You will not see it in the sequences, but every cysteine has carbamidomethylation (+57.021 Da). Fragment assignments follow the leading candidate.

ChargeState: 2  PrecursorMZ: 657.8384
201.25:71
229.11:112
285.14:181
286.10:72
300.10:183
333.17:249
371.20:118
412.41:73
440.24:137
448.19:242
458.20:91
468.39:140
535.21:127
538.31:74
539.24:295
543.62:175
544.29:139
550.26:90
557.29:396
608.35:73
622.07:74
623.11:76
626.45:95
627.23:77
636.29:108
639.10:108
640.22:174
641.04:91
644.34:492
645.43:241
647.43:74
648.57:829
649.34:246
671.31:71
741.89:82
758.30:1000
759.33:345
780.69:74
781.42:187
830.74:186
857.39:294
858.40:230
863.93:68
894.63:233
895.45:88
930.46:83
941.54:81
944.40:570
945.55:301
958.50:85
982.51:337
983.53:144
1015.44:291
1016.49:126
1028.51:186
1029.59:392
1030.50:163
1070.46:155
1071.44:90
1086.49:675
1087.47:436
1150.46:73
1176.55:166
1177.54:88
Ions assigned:
201.25  a2
229.11  b2
300.10  b3
333.17  y2
371.20  b4
440.24  b5-18
448.19  y3
458.20  b5
539.24  b6-18
557.29  b6
608.35  y11^2
644.34  y5
645.43  y5 isotope
648.57  precursor-18^2
671.31  b7
758.30  y6
759.33  y6 isotope
857.39  y7
944.40  y8
945.55  y8 isotope
982.51  b10
983.53  b10 isotope
1015.44  y9
1016.49  y9 isotope
1086.49  y10
1087.47  y10 isotope
1150.46  b11-18
First choice: VEAASVNPVDWK (confidence 0.99)
Elemental formula: C59H91N15O19
Calculated monoisotopic mass: 1313.6616 Da
Intensity explained: 63%
Bond coverage: 9 of 11
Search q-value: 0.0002
Observed mass: 1313.662 Da
Order not fixed by the main ion series: P8-V9, W11-K12

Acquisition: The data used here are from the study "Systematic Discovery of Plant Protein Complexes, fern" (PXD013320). Origin (species): Ceratopteris richardii. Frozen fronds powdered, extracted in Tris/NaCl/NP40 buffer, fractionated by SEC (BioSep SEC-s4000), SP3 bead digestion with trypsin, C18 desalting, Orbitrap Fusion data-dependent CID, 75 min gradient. Conditions of this sample: run type: fraction series; material: frond extract; extract: native extract, size exclusion chromatography. Enzyme: trypsin. Recorded on Orbitrap Fusion. Low-resolution MS/MS; allow 0.5 m/z on fragment masses.